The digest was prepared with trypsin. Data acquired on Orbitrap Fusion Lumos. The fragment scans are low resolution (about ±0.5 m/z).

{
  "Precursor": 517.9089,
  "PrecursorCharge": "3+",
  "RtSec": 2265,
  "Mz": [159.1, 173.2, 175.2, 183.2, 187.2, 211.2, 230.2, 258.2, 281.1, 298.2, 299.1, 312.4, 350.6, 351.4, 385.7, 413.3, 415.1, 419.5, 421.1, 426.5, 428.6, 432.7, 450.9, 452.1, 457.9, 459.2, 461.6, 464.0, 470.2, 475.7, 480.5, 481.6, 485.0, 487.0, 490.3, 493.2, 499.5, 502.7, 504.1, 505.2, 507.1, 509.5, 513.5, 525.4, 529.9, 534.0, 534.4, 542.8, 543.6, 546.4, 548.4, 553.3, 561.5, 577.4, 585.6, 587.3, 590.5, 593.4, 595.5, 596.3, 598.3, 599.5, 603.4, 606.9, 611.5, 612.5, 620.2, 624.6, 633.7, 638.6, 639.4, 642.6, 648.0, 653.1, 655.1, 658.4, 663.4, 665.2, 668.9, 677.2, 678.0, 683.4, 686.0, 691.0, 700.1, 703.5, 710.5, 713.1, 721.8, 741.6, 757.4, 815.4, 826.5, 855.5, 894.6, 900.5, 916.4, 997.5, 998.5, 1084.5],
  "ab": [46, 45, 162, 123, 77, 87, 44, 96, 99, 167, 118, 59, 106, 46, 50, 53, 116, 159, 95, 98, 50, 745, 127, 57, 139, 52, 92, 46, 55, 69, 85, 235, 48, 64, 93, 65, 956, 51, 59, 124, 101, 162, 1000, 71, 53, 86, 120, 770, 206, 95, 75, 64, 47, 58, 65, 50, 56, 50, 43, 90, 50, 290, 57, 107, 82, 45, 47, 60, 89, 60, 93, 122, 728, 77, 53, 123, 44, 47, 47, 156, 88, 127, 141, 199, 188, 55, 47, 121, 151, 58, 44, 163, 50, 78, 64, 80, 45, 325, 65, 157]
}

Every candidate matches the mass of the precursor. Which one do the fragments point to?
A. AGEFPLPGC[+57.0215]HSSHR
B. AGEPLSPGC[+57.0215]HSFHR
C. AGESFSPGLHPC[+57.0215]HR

Answer: B
Matched b and y ions stand at 9 for A, 16 for B and 5 for C.

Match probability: 99%
Peak labels:
499.5  y(8)^2
542.8  y(9)^2
432.7  y(11)^3
648.0  y(11)^2
997.5  y(8)
599.5  y(10)^2
175.2  y(1)
1084.5  y(9)
683.4  y(5)
450.9  y(7)^2
426.5  b(9)-H2O^2 or y(11)-H2O^3
258.2  b(3)
546.4  y(4)
900.5  y(7)
998.5  y(8) iso1
459.2  y(3)